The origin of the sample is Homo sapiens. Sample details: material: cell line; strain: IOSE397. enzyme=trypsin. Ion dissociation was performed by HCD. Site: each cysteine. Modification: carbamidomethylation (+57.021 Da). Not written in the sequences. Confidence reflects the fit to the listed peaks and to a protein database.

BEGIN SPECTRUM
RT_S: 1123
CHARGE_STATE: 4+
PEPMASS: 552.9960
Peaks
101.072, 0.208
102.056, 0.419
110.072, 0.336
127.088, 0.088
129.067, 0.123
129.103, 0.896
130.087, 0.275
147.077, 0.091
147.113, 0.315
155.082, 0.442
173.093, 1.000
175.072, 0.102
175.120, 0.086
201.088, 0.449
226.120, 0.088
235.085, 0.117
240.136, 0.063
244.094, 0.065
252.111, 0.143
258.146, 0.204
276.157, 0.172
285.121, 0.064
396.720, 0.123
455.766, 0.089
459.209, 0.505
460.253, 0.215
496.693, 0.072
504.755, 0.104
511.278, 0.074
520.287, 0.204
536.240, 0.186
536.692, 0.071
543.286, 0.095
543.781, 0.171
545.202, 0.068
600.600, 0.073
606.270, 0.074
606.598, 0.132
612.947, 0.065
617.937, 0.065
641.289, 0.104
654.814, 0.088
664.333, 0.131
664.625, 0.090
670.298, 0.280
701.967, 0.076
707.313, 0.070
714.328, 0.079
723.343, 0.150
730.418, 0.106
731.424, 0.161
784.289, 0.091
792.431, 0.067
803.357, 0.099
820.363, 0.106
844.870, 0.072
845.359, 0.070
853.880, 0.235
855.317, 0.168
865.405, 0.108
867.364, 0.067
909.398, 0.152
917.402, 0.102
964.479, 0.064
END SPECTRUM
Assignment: AESSQTCHSEQGDKKMEEK
Certainty: near certain, 99%
Alternatives: nothing close
Formula: C86H141N27O37S2; Matched intensity: 58%; Backbone bonds with an ion: 12 of 18; Species: Homo sapiens; Neutral mass: 2207.955 Da; Stretches of unproven order: A1-E2, S4-Q5, S9-Q11, G12-D13, M16-E17
Fragment matches:
101.072,imm Q
102.056,imm E
110.072,imm H
129.103,y(1)-H2O
130.087,y(1)-NH3
147.077,internal-SS-CO
147.113,y(1)
173.093,a(2)
175.072,internal-SS
201.088,b(2)
258.146,y(2)-H2O
276.157,y(2)
396.720,y(6)^2
536.240,y(4)
641.289,y(16)^3
654.814,y(11)^2
664.333,y(5)
670.298,y(17)^3
723.343,y(12)^2
792.431,y(6)
803.357,y(13)^2
844.870,y(14)-H2O^2
845.359,y(14)-NH3^2
853.880,y(14)^2
909.398,y(15)-NH3^2
964.479,y(8)